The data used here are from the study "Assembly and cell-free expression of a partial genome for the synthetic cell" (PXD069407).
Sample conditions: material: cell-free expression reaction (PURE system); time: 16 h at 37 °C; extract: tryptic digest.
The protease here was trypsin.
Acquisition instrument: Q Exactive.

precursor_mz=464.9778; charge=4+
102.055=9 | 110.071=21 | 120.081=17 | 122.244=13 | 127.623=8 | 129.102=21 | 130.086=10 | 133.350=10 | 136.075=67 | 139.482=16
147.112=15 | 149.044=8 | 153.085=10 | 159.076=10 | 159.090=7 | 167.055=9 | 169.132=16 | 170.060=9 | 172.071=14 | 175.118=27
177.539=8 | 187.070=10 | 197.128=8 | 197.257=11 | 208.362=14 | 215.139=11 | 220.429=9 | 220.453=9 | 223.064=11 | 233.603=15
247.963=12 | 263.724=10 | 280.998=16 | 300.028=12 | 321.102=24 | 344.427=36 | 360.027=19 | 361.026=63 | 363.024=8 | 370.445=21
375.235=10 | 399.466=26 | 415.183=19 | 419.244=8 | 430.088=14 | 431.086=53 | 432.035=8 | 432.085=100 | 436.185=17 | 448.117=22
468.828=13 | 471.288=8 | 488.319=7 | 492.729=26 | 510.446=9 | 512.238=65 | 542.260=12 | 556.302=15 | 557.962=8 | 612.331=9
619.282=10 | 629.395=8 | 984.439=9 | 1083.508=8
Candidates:
  (pyro)-QLAHDGHELVYVPCHR (highly likely, 90%)
PTMs: cyclisation to pyroglutamate on the N-terminus; Theoretical neutral mass: 1855.8788 Da; Precursor mass error: +1.8 ppm; Intensity explained: 25%; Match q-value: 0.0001; Order not fixed by the main ion series: Q1-E8, Y11-V12, C14-H15
Identified fragments: {"102.055": "Imm-E", "110.071": "Imm-H", "136.075": "Imm-Y", "175.118": "y1+", "197.128": "a2+", "415.183": "y3+", "436.185": "b8++", "492.729": "b9++", "512.238": "y4+", "542.260": "b10++", "984.439": "b9+", "1083.508": "b10+"}